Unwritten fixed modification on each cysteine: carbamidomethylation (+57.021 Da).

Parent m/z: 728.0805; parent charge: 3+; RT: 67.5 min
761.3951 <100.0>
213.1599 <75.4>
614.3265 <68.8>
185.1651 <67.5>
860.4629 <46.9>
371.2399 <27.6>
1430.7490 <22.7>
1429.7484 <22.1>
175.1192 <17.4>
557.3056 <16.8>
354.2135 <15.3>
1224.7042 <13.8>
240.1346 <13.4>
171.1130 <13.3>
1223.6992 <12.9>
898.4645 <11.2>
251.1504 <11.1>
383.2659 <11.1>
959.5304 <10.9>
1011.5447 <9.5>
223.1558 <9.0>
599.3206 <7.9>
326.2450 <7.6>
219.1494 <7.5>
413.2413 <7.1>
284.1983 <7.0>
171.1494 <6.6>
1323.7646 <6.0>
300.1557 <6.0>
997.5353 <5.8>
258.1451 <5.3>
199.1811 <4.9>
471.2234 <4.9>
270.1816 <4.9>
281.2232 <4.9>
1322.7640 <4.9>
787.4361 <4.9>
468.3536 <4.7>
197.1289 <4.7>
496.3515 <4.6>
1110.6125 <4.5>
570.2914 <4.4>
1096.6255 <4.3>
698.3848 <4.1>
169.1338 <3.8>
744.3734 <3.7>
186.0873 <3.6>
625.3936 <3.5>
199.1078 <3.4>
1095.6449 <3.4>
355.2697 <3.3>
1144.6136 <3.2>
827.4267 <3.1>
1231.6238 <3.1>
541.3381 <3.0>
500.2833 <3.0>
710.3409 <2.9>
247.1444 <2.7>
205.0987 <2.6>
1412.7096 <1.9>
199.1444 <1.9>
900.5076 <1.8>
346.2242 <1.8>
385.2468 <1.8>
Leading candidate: VLIGLEKPTSGQVVFGGEPVR, confident
Molecular formula: C99H164N26O29
Calculated mass: 2181.2158 Da
Intensity explained: 87%
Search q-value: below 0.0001
Measured neutral mass: 2181.220 Da
Order taken from the database: V1-L2, P8-S10, P19-V20
Peak identities:
  169.1338 int(PV-CO)
  171.1130 int(IG)
  171.1494 int(VV-CO)
  175.1192 y_1
  185.1651 a_2
  186.0873 int(GQ)
  197.1289 int(PV)
  199.1078 int(PT)
  199.1444 int(VV)
  205.0987 int(FG)
  213.1599 b_2
  219.1494 int(VF-CO)
  240.1346 int(EK-H2O)
  247.1444 int(VF)
  258.1451 int(EK)
  284.1983 int(LIG)
  300.1557 int(GLE)
  326.2450 b_3
  354.2135 y_3-NH3
  355.2697 a_4
  371.2399 y_3
  383.2659 b_4
  413.2413 int(IGLE)
  468.3536 a_5
  471.2234 int(PTSGQ)
  496.3515 b_5
  500.2833 y_4
  557.3056 y_5
  570.2914 int(PTSGQV)
  614.3265 y_6
  625.3936 b_6
  744.3734 y_7-NH3
  761.3951 y_7
  860.4629 y_8
  959.5304 y_9
  1095.6449 b_11
  1144.6136 y_11
  1223.6992 b_12
  1224.7042 b_12+i
  1322.7640 b_13
  1323.7646 b_13+i
  1412.7096 y_14-NH3
  1429.7484 y_14
  1430.7490 y_14+i

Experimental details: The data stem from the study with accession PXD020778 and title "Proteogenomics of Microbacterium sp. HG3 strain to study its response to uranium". The sample was prepared from Microbacterium sp. Experimental condition: strain: HG3. The protease here was trypsin. Mass spectrometer used: Q Exactive HF.